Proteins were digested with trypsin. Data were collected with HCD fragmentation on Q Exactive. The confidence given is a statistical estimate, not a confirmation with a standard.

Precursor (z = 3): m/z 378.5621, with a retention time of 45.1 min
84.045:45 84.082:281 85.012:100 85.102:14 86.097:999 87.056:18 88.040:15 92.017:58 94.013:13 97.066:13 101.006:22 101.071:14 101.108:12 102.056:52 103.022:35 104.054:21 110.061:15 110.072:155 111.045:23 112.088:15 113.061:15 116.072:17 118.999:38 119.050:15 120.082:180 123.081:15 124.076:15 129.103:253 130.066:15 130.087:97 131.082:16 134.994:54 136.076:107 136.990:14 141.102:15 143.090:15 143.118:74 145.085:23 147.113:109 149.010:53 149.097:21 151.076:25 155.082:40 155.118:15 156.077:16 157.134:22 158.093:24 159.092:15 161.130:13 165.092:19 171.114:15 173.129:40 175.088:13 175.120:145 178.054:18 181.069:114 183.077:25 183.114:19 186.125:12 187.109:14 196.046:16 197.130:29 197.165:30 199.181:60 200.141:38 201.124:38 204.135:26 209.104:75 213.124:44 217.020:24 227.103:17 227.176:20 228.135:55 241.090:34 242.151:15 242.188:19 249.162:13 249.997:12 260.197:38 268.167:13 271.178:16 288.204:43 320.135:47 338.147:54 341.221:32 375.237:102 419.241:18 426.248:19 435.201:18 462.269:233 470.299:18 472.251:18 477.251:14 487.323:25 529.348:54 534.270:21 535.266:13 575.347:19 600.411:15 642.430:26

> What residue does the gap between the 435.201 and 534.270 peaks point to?
Between the peaks lies a gap of 99.069, matching valine (V), for which the residue mass is 99.068.

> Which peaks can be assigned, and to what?
147.113 = y1, 260.197 = y2, 487.323 = y4, 600.411 = y5, 209.104 = b2, 338.147 = b3, 435.201 = b4, 534.270 = b5, 129.103 = y1-H2O, 130.087 = y1-NH3, 242.188 = y2-H2O, 470.299 = y4-NH3, 320.135 = b3-H2O, 341.221 = int(INL), 84.045 = imm. E-H2O, 84.082 = imm. K-NH3, 86.097 = imm. L/I, 87.056 = imm. N, 101.108 = imm. K, 102.056 = imm. E, 110.072 = imm. H

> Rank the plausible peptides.
HAEPVINLLK (confident)